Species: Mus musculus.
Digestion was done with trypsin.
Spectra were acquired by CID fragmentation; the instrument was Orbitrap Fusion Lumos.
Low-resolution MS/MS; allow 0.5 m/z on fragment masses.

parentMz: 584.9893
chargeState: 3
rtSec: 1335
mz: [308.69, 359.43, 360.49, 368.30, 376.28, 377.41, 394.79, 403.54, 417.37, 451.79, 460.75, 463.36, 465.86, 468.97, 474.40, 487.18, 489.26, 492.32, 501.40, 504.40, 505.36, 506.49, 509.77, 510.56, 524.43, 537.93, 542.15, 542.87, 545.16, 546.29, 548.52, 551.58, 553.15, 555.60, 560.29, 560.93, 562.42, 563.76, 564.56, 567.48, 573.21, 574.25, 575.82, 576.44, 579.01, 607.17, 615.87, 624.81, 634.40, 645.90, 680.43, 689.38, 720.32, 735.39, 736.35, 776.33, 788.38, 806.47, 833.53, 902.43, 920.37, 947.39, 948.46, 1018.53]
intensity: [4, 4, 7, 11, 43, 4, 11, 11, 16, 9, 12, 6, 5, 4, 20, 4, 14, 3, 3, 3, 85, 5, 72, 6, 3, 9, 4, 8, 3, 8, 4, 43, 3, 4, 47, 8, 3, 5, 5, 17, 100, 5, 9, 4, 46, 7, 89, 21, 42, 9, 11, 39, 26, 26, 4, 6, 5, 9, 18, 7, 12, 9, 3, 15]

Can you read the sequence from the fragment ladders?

Precursor m/z 584.9893 at 3+ works out to 1751.946 Da neutral mass.

y series from the C-terminal end, starting value H2O + H+ (19.018):
y1 376.28: +357.26 = K(+229.16)
y2 505.36: +129.08 = E
y3 634.40: +129.04 = E
y4 735.39: +100.99 = T
y5 806.47: +71.08 = A
y6 920.37: +113.90 = N
Subtracting the last y ion from MH+: 832.58 = an open gap

b ladder (N-terminus first), start = proton (1.007):
b2 492.32: +491.31 = a gap that fits D + F, or D + M(+15.99), or M + M, or V + Y, after taking off the terminal +229.16 (order open)
b4 720.32: +228.00 = a gap that fits D + L/I, or E + V, or M + P, or N + N (order open)
b5 833.53: +113.21 = L/I
b6 947.39: +113.86 = N
b7 1018.53: +71.14 = A

These singly charged ions give only part of the sequence: [491.31][228.00]LNATEEK[TMT6plex]. Each L may be isoleucine.

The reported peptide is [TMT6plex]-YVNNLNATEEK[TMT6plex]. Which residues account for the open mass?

[TMT6plex]-YV accounts for the 491.31 gap (calc. 491.295).
NN accounts for the 228.00 gap (calc. 228.086).
Peptide mass: 1751.946 Da (calculated).

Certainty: 99%
Annotated peaks: 615.87 b9-H2O²⁺ | 505.36 y2 | 509.77 b7²⁺ | 560.29 b8²⁺ | 579.01 parent-H2O³⁺ | 376.28 y1 | 551.58 b8-H2O²⁺ | 634.40 y3 | 689.38 b10²⁺ | 735.39 y4 | 720.32 b4 | 624.81 b9²⁺ | 474.40 b6²⁺ | 833.53 b5 | 417.37 b5²⁺ | 1018.53 b7 | 920.37 y6 | 460.75 y6²⁺ | 680.43 b10-H2O²⁺ | 403.54 y5²⁺ | 368.30 y4²⁺ | 394.79 y5-H2O²⁺ | 451.79 y6-H2O²⁺ | 947.39 b6 | 806.47 y5 | 902.43 y6-H2O | 506.49 y2 iso1 | 788.38 y5-H2O | 377.41 y1 iso1 | 736.35 y4 iso1 | 492.32 b2 | 948.46 b6 iso1